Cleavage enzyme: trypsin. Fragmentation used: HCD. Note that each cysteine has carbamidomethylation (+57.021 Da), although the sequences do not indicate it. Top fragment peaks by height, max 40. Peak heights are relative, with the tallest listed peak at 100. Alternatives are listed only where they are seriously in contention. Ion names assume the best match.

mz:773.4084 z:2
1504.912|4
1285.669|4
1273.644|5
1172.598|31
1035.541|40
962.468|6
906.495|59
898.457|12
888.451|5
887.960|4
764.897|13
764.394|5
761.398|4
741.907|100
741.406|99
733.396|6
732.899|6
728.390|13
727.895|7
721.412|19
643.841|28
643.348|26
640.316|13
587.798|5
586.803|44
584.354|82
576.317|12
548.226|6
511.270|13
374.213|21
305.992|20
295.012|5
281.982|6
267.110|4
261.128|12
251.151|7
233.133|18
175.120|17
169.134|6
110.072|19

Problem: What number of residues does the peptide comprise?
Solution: 13 residues in total.

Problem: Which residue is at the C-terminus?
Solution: That is arginine (R).

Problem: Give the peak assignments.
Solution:
| m/z | ion |
|---|---|
| 175.120 | y1 |
| 584.354 | y5 |
| 721.412 | y6 |
| 906.495 | y8 |
| 1035.541 | y9 |
| 1172.598 | y10 |
| 586.803 | y10^2 |
| 643.348 | y11^2 |
| 261.128 | b2 |
| 374.213 | b3 |
| 511.270 | b4 |
| 640.316 | b5 |
| 576.317 | b5-CH4SO |
| 761.398 | b7-CH4SO |
| 898.457 | b8-CH4SO |
| 233.133 | a2 |
| 741.406 | precursor-CH4SO^2 |
| 764.394 | precursor-H2O^2 |
| 764.897 | precursor-NH3^2 |
| 251.151 | int LH |
| 267.110 | int HE |
| 110.072 | imm H |
| 741.907 | precursor-CH4SO^2 13C |

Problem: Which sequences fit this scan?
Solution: M(ox)LLHEGQHPAQLR (very high, 99%)

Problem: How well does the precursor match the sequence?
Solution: That is an error of +9.1 ppm, since the calculated m/z is 773.4014.